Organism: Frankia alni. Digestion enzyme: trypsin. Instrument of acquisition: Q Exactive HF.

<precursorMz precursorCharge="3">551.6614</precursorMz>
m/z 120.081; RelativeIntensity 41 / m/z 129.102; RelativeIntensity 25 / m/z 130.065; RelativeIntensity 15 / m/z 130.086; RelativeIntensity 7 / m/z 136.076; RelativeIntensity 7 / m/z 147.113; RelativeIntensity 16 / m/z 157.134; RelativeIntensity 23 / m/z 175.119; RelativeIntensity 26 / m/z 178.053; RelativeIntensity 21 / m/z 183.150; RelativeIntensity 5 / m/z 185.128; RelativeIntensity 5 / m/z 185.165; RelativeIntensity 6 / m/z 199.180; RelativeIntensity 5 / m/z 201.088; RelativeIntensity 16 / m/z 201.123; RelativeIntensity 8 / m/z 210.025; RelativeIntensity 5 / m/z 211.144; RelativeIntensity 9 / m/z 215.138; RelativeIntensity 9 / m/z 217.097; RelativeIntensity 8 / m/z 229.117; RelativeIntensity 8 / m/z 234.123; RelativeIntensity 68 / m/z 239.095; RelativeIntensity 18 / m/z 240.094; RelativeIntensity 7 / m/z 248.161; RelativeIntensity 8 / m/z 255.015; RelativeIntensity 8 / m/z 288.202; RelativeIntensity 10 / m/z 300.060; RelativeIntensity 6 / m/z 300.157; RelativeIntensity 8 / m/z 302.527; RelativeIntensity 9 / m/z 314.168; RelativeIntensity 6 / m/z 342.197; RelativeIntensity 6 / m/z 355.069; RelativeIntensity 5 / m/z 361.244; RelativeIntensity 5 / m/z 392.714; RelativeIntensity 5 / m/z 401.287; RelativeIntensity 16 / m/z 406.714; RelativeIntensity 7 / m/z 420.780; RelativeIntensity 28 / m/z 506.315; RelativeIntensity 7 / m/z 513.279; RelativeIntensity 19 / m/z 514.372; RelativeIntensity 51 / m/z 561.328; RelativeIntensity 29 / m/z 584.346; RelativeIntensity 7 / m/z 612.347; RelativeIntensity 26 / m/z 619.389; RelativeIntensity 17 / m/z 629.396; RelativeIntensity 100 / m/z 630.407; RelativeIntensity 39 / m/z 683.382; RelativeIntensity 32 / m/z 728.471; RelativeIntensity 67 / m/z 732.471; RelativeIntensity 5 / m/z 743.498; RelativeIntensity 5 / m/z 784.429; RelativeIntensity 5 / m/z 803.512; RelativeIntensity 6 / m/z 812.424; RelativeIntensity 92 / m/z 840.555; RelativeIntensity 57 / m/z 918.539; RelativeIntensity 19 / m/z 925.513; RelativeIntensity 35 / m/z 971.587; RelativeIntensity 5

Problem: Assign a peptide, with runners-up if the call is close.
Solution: QREVVAELVDLLLR (very strong)

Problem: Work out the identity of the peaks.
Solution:
175.12 → y1
201.09 → internal-AE
201.12 → internal-EV-CO
229.12 → internal-EV
288.20 → y2
300.16 → internal-VAE
342.20 → b6^2
401.29 → y3
406.71 → b7^2
513.28 → b4
514.37 → y4
612.35 → b5
629.40 → y5
683.38 → b6
728.47 → y6
784.43 → a7
812.42 → b7
925.51 → b8

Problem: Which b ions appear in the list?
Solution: b4, b5, b6, b7 and b8.

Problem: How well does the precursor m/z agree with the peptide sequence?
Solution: The calculated m/z comes out at 551.6613, for an error of +0.2 ppm.